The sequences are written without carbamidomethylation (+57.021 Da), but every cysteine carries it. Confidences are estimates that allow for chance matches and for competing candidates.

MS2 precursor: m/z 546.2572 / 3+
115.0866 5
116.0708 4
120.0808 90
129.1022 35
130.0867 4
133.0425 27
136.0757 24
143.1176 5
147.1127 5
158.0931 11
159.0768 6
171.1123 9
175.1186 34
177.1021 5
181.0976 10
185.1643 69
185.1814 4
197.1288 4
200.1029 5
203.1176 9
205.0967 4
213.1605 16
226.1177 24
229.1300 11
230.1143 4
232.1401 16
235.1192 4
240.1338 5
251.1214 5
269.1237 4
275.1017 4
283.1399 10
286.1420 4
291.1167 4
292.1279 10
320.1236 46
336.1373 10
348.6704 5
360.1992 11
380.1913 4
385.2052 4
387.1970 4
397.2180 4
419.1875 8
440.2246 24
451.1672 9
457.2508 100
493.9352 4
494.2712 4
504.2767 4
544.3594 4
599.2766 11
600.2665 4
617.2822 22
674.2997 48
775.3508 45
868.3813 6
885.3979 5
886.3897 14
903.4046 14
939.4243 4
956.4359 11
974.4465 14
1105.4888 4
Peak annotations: 175.1186 y1 +R, 232.1401 y2 +G, 360.1992 y3 +Q, 457.2508 y4 +P, 229.1300 y4(2+), 617.2822 y5 +C, 674.2997 y6 +G, 775.3508 y7 +T, 903.4046 y8 +Q, 974.4465 y9 +A, 1105.4888 y10 +M, 213.1605 b2 +VI, 385.2052 b4 +DG, 158.0931 y1-NH3, 440.2246 y4-NH3, 885.3979 y8-H2O, 886.3897 y8-NH3, 956.4359 y9-H2O, 185.1643 a2, 159.0768 TG internal, 177.1021 GF-CO internal, 200.1029 AQ internal, 205.0967 GF internal, 226.1177 PQ internal, 230.1143 QT internal, 283.1399 PQG internal, 286.1420 IDG internal, 320.1236 DGF internal, 336.1373 GFM internal, 451.1672 DGFM internal, 120.0808 imm. F, 133.0425 imm. C(cam)
Match: VIDGFMAQTGCPQGR (near certain)
PTMs: only the fixed ones; Precursor error: +0.0 ppm; Cleavages seen: 12 of 14; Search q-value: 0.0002; Measured neutral mass: 1635.750 Da

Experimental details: Material from Hyphomicrobium sp. MC8b was analysed. Sample conditions: strain: MC8b; material: cells; medium: mineral minimal medium; time: exponential phase; genome: PRJEB40967. The sample was digested using trypsin. Instrument for these spectra: Q Exactive HF.